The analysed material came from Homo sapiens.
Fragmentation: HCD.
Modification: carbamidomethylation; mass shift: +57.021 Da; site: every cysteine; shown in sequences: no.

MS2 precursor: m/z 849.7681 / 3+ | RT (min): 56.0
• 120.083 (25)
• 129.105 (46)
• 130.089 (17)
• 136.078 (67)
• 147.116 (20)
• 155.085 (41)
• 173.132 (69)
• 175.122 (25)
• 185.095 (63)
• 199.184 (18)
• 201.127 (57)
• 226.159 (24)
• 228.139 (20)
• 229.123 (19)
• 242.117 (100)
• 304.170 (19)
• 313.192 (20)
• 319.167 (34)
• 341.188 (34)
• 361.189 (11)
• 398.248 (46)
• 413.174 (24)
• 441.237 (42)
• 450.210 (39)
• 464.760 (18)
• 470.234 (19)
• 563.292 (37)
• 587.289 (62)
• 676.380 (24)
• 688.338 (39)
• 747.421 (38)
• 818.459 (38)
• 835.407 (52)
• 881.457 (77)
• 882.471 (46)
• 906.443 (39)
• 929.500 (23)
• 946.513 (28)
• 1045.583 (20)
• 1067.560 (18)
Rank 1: NKSINPDEAVAYGAAVQAAILMGDK picked at isotope +1 - tentative; N[+0.9840]KSINPDEAVAYGAAVQAAILMGDK - tentative; NKSIN[+0.9840]PDEAVAYGAAVQAAILMGDK - doubtful
Identified fragments, taking the likeliest candidate:
• 120.083 (25) <?>
• 129.105 (46) <y1-H2O+>
• 130.089 (17) <y1-NH3+>
• 136.078 (67) <immonium Y>
• 147.116 (20) <y1+>
• 155.085 (41) <?>
• 173.132 (69) <?>
• 175.122 (25) <?>
• 185.095 (63) <?>
• 199.184 (18) <?>
• 201.127 (57) <?>
• 226.159 (24) <?>
• 228.139 (20) <?>
• 229.123 (19) <?>
• 242.117 (100) <?>
• 304.170 (19) <?>
• 313.192 (20) <?>
• 319.167 (34) <y3+>
• 341.188 (34) <?>
• 361.189 (11) <?>
• 398.248 (46) <?>
• 413.174 (24) <internal-PDEA>
• 441.237 (42) <?>
• 450.210 (39) <y4+>
• 464.760 (18) <y9-H2O++>
• 470.234 (19) <?>
• 563.292 (37) <y5+>
• 587.289 (62) <?>
• 676.380 (24) <y6+>
• 688.338 (39) <?>
• 747.421 (38) <y7+>
• 818.459 (38) <y8+>
• 835.407 (52) <?>
• 881.457 (77) <?>
• 882.471 (46) <?>
• 906.443 (39) <?>
• 929.500 (23) <y9-NH3+>
• 946.513 (28) <y9+>
• 1045.583 (20) <y10+>
• 1067.560 (18) <?>